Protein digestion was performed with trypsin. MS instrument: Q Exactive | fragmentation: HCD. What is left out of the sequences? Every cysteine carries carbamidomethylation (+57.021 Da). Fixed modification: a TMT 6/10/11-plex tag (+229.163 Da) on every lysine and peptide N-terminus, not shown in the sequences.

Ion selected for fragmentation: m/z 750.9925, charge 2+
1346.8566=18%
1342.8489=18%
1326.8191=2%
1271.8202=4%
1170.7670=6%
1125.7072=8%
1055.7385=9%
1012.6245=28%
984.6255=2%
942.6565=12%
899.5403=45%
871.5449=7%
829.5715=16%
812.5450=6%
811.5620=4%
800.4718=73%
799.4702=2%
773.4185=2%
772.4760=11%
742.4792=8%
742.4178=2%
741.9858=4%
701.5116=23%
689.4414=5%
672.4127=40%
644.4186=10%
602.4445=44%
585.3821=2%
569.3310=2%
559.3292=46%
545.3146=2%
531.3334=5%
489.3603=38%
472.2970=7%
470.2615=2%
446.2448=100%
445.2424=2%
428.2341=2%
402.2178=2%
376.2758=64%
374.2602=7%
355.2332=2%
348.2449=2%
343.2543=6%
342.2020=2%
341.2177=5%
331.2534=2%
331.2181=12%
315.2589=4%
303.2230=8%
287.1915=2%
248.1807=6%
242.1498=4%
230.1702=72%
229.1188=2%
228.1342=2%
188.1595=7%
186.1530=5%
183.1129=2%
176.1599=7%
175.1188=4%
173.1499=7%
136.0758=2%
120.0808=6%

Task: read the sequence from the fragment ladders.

Precursor record: m/z 750.9925 | charge 2+ | neutral mass 1499.970 Da.

y series, C-terminal residue first, counted from water plus a proton (19.018):
y1 376.2758: +357.2580 = K(+229.16)
y2 489.3603: +113.0845 = L/I
y3 602.4445: +113.0842 = L/I
y4 701.5116: +99.0671 = V
y5 829.5715: +128.0599 = Q
y6 942.6565: +113.0850 = L/I
y7 1055.7385: +113.0820 = L/I
y8 1170.7670: +115.0285 = D
MH+ minus the last y ion: 330.21 = T with the terminal +229.16

b-ion series, N-terminus onward, starting at 1.007 (a proton):
b1 331.2181: +330.2108 = T with the terminal +229.16
b2 446.2448: +115.0267 = D
b3 559.3292: +113.0844 = L/I
b4 672.4127: +113.0835 = L/I
b5 800.4718: +128.0591 = Q
b6 899.5403: +99.0685 = V
b7 1012.6245: +113.0842 = L/I
b8 1125.7072: +113.0827 = L/I
What is left from the last b ion to MH+ less water: 357.26 = K(+229.16)

This spectrum was matched to TDLLQVLLK, which has a computed mass of 1499.969 Da. The steps do not tell L from I, so the letters chosen there are not shown by the ladders.

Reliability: 99%
Assigned peaks: 228.1342 int. QV | 229.1188 int. DL | 230.1702 tag ion | 242.1498 int. LQ | 303.2230 a1 | 331.2181 b1 | 341.2177 int. LQV | 342.2020 int. DLL | 355.2332 int. LLQ | 376.2758 y1 | 428.2341 b2-H2O | 446.2448 b2 | 470.2615 int. DLLQ | 489.3603 y2 | 531.3334 a3 | 559.3292 b3 | 602.4445 y3 | 644.4186 a4 | 672.4127 b4 | 701.5116 y4 | 741.9858 precursor-H2O++ | 742.4792 precursor-NH3++ | 772.4760 a5 | 800.4718 b5 | 812.5450 y5-NH3 | 829.5715 y5 | 871.5449 a6 | 899.5403 b6 | 942.6565 y6 | 984.6255 a7 | 1012.6245 b7 | 1055.7385 y7 | 1125.7072 b8 | 1170.7670 y8